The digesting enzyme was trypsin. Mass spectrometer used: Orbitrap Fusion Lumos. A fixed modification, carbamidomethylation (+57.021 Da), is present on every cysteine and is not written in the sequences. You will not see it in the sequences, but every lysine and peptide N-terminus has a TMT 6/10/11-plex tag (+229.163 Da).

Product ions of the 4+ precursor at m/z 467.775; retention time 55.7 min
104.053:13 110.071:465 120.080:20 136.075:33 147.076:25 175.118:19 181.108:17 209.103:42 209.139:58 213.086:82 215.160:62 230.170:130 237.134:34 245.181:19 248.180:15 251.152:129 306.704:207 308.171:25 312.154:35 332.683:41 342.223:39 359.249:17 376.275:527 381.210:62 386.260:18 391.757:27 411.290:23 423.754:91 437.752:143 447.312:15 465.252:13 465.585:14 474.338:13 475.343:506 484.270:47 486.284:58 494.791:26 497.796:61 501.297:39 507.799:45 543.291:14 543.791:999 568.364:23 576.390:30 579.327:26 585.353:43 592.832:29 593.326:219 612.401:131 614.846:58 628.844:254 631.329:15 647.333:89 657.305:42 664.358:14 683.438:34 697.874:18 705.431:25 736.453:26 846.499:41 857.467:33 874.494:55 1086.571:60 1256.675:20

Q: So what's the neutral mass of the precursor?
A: 1867.071 Da; that is (m/z − 1.00728) times 4.

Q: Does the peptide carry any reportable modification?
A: Nope.

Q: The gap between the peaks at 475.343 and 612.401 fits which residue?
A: gap=137.058; residue=histidine (H); residue mass=137.059

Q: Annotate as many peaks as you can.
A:
376.275  y1+
475.343  y2+
612.401  y3+
306.704  y3++
683.438  y4+
342.223  y4++
391.757  y5++
497.796  y7++
501.297  b2+
251.152  b2++
664.358  b3+
332.683  b3++
381.210  b4++
874.494  b5+
437.752  b5++
1086.571  b7+
543.791  b7++
593.326  b8++
1256.675  b9+
628.844  b9++
465.252  b10+++
359.249  y1-NH3+
484.270  b2-NH3+
647.333  b3-NH3+
857.467  b5-NH3+
846.499  a5+
181.108  int. AH-CO
209.103  int. AH
209.139  int. HV-CO
213.086  int. PD
237.134  int. HV
308.171  int. VAH
312.154  int. PDV
110.071  imm(H)
136.075  imm(Y)
230.170  whole tag
465.585  b10+++ M+1

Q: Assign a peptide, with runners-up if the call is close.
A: RDYPLPDVAHVK
Probability correct: 0.99
Alternatives: nothing close

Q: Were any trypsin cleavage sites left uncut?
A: missed=1; after R1.

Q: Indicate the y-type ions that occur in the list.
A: y1, y2, y3, y4, y5 and y7.

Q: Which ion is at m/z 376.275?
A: m/z 376.275 is identified as y1+, representing the last residue (K), charge 1+.

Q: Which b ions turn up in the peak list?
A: b2, b3, b4, b5, b7, b8, b9 and b10.